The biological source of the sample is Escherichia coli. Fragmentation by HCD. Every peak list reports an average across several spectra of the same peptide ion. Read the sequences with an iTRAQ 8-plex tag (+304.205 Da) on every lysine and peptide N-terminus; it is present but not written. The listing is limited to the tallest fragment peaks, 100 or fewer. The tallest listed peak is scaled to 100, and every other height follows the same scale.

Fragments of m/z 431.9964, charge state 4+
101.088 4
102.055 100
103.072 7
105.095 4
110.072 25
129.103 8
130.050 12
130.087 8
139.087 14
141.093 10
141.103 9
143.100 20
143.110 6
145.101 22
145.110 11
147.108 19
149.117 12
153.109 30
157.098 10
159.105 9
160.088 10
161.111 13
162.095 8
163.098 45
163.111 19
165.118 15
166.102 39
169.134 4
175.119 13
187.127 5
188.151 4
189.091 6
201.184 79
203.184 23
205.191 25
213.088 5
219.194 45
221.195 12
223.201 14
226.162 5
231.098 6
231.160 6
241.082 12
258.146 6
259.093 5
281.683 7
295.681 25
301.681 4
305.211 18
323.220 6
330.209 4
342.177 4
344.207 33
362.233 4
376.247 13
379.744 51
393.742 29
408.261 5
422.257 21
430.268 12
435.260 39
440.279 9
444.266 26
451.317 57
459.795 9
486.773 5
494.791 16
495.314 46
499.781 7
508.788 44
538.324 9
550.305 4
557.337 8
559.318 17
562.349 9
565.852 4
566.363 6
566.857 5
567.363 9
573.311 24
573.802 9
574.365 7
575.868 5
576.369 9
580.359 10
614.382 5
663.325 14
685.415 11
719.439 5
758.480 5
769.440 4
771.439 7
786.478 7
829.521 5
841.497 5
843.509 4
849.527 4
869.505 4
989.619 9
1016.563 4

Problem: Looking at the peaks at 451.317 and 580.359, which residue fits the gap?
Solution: Spacing 129.042 -> glutamate (E), residue mass 129.043.

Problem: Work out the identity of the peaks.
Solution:
  451.317 y1 +K
  226.162 y1++
  580.359 y2 +E
  231.160 b1++ +R
  295.681 b2++ +E
  344.207 b3++ +P
  786.478 b4 +V
  393.742 b4++
  444.266 b5++ +T
  1016.563 b6 +E
  508.788 b6++
  573.311 b7++ +E
  562.349 y2-H2O
  869.505 b5-H2O
  435.260 b5-H2O++
  499.781 b6-H2O++
  758.480 a4
  102.055 immonium E
  305.211 whole tag

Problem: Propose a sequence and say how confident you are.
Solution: REPVTEEEK, probability 99%

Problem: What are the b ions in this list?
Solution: b1, b2, b3, b4, b5, b6 and b7.